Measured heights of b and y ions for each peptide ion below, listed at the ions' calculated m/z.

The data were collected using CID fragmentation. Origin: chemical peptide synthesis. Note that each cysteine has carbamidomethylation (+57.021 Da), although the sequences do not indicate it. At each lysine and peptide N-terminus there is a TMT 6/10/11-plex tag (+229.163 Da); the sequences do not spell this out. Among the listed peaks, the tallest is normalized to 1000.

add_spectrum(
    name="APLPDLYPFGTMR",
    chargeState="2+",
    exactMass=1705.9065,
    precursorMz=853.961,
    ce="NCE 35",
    moz=np.array([301.207, 354.679, 398.260, 464.229, 511.344, 598.792, 608.397, 611.297, 703.860, 708.350, 723.424, 836.508, 871.413, 984.497, 999.571, 1099.524, 1196.577, 1243.692, 1300.714, 1309.661, 1401.762, 1406.714, 1532.802]),
    int=np.array([390, 20, 60, 20, 230, 70, 20, 20, 30, 290, 830, 150, 100, 1000, 300, 40, 430, 20, 10, 20, 10, 920, 40]),
    ion=["b1", "y6++", "b2", "y4", "b3", "y10++", "b4", "y5", "y12++", "y6", "b5", "b6", "y7", "y8", "b7", "y9", "y10", "b9", "b10", "y11", "b11", "y12", "b12"]
)

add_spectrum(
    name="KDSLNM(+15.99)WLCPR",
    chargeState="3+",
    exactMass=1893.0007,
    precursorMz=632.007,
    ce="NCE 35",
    moz=np.array([351.731, 508.811, 587.428, 731.366]),
    int=np.array([1000, 167, 167, 167]),
    ion=["b2++", "b5++", "b1", "y5"]
)

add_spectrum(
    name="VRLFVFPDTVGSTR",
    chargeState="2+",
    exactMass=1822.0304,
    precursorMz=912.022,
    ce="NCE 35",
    moz=np.array([329.239, 420.220, 485.340, 490.246, 519.289, 602.358, 620.336, 652.882, 702.416, 730.927, 745.492, 747.907, 774.443, 824.967, 832.416, 844.561, 979.484, 991.629, 1078.553, 1203.709, 1225.621, 1304.756, 1338.705, 1403.825, 1460.846, 1547.878, 1648.926]),
    int=np.array([20, 10, 40, 10, 30, 130, 970, 20, 20, 30, 30, 30, 30, 50, 70, 60, 60, 90, 40, 1000, 60, 20, 120, 30, 20, 20, 60]),
    ion=["b1", "y4", "b2", "y9++", "y5", "b8++", "y6", "b9++", "b10++", "b11++", "b4", "y13++", "b12++", "b13++", "y8", "b5", "y9", "b6", "y10", "b8", "y11", "b9", "y12", "b10", "b11", "b12", "b13"]
)

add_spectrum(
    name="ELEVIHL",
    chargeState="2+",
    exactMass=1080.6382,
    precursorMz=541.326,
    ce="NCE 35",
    moz=np.array([269.161, 305.682, 359.213, 362.224, 382.245, 472.297, 475.779, 481.313, 601.339, 700.408, 723.440, 813.492]),
    int=np.array([290, 10, 10, 60, 50, 20, 730, 40, 110, 310, 10, 1000]),
    ion=["y2", "y5++", "b1", "y6++", "y3", "b2", "b6++", "y4", "b3", "b4", "y6", "b5"]
)